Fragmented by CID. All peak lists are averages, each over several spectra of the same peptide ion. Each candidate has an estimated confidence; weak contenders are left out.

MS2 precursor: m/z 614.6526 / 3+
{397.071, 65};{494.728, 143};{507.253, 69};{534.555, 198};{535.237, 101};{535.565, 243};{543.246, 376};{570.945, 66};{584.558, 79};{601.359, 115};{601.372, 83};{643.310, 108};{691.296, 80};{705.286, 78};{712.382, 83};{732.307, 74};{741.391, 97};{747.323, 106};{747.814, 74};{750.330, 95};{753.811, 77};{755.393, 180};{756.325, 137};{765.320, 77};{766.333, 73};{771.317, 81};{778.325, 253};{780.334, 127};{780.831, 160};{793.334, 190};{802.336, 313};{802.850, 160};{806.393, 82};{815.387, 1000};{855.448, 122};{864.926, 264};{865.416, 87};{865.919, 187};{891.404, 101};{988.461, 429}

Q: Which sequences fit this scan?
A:
#1 IVYLEHVPLSWDENK	very strong, 99%

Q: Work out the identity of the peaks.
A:
y8++: 494.728
internal YLEH: 543.246
y5: 691.296
b6: 755.393
y6: 778.325
y13-H2O++: 806.393
y13++: 815.387
y14++: 864.926
y14++ iso1: 865.416
y7: 891.404
y8: 988.461

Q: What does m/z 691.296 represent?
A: m/z: 691.296 | Ion: y5 | Description: the last 5 residues (WDENK), charge 1+

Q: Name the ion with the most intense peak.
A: The ion y13++ gives the peak at m/z 815.387; it corresponds to the last 13 residues (YLEHVPLSWDENK), charge 2+.

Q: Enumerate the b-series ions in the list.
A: b6.

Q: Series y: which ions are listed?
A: y5, y6, y7, y8, y13 and y14.